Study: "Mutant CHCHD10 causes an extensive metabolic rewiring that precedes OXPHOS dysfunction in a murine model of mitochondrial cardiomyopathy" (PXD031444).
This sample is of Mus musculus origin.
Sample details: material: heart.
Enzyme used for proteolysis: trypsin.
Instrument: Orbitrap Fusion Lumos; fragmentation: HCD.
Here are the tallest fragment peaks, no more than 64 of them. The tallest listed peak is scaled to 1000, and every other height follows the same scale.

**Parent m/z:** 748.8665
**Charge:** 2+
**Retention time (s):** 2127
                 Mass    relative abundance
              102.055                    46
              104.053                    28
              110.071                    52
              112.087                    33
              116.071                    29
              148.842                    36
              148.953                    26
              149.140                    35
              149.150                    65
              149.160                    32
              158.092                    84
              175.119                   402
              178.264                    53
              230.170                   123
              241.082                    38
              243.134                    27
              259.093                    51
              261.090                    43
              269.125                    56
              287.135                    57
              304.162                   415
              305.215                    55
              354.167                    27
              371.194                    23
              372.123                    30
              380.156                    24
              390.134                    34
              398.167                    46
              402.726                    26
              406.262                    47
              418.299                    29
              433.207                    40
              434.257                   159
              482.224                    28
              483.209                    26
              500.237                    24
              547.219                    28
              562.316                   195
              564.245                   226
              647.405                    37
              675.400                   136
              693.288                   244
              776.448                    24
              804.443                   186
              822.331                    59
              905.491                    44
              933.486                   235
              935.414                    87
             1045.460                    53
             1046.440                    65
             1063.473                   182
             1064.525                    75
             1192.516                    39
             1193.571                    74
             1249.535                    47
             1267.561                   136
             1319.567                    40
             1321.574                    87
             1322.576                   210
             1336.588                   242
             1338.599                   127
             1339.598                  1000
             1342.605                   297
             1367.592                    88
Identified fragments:
- y1 +R, 175.119
- y2 +E, 304.162
- y3 +E, 433.207
- y4 +M, 564.245
- y5 +E, 693.288
- y6 +E, 822.331
- y7 +L, 935.414
- y8 +Q, 1063.473
- b1 +[TMTpro]-E, 434.257
- b2 +Q, 562.316
- b3 +L, 675.400
- b4 +E, 804.443
- b5 +E, 933.486
- b6 +M, 1064.525
- b7 +E, 1193.571
- y1-17, 158.092
- y2-17, 287.135
- y4-17, 547.219
- y8-18, 1045.460
- y8-17, 1046.440
- a1, 406.262
- a3, 647.405
- a4, 776.448
- a5, 905.491
- internal-EE-18, 241.082
- internal-LE, 243.134
- internal-EE, 259.093
- internal-EM, 261.090
- internal-QLE, 371.194
- internal-EEM-18, 372.123
- internal-EEM, 390.134
- internal-QLEE, 500.237
- immonium E, 102.055
- immonium M, 104.053
- immonium R-17, 112.087
- whole tag, 305.215
Possible sequences:
#1 [TMTpro]-EQLEEMEER (99%)
PTMs: a TMTpro tag on the N-terminus | Precursor mass error: +2.4 ppm | Matched intensity: 54% | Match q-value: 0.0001 | Protein: Syncoilin (Sync, Q9EPM5) | Measured neutral mass: 1495.718 Da | Stretches of unproven order: none